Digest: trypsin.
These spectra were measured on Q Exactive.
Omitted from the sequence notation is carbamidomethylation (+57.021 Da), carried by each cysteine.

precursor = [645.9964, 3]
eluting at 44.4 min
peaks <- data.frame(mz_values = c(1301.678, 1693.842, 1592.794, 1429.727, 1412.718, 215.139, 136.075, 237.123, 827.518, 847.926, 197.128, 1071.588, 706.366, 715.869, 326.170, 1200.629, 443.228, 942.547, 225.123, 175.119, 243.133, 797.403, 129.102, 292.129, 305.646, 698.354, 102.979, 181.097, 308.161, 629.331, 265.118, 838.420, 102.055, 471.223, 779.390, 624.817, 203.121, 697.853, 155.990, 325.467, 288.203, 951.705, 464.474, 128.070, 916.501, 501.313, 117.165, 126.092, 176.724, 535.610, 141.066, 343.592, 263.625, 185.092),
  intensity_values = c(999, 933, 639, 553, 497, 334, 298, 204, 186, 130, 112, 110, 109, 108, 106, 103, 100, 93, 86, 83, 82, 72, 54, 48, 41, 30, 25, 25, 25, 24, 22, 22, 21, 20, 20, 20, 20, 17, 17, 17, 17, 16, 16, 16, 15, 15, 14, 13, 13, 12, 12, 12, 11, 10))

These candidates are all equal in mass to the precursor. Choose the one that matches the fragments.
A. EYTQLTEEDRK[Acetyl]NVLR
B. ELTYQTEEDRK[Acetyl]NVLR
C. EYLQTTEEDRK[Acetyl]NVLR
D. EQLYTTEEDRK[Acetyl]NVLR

The answer is B.

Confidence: confident
Fragment ions: {"1301.678": "y10", "1693.842": "y13", "1592.794": "y12", "1429.727": "y11", "1412.718": "y11-NH3", "215.139": "a2", "136.075": "immonium Y", "237.123": "internal TY-CO", "827.518": "y6", "1071.588": "y8", "706.366": "y11-H2O²⁺", "326.170": "b3-H2O", "1200.629": "y9", "942.547": "y7", "225.123": "b2-H2O", "175.119": "y1", "243.133": "b2", "292.129": "internal YQ", "265.118": "internal TY", "838.420": "y13-H2O²⁺", "102.055": "a1", "288.203": "y2", "501.313": "y4", "126.092": "immonium K(ac)-NH3"}